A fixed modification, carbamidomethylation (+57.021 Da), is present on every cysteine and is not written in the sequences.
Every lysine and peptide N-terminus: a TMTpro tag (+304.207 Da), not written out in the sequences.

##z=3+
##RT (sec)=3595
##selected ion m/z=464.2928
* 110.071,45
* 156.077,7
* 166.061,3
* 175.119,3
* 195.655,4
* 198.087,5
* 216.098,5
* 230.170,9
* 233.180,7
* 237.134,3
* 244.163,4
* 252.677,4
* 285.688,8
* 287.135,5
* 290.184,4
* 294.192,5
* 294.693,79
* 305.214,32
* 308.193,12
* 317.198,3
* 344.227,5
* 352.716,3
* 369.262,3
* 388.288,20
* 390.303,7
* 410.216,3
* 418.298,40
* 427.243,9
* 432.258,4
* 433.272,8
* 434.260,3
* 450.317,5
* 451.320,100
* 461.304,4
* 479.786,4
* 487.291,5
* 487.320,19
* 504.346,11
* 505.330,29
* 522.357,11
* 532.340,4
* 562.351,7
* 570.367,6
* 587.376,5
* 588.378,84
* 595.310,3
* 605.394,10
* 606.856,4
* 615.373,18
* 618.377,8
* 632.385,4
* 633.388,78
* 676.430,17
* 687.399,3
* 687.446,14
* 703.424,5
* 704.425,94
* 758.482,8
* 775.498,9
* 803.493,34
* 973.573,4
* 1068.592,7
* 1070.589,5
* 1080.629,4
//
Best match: LSQAVHK
P(correct): 99%
Chemical formula: C50[13C]14H109N13[15N]4O16
Calculated monoisotopic mass: 1389.8589 Da
Backbone bonds with an ion: 6 of 6
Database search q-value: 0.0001
Neutral mass: 1389.857 Da
Order not shown by the fragments: none
Peak annotations: imm. H (110.071), int SQ-H2O (198.087), int SQ (216.098), int VH (237.134), int SQA (287.135), y2++ (294.693), tag ion (305.214), y3++ (344.227), a1 (390.303), b1 (418.298), y1 (451.320), y6++ (487.291), b2-H2O (487.320), b2 (505.330), y2-H2O (570.367), y2 (588.378), a3 (605.394), b3-H2O (615.373), b3 (633.388), a4 (676.430), b4-NH3 (687.399), y3 (687.446), b4 (704.425), y4 (758.482), a5 (775.498), b5 (803.493), y6 (973.573)

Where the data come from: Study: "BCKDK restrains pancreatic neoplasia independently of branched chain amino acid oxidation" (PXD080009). Sample: Mus musculus. Sample details: material: pancreas tissue; extract: phosphopeptide enrichment (Fe-NTA). Enzyme: trypsin. Run on Orbitrap Fusion Lumos, fragmented with HCD.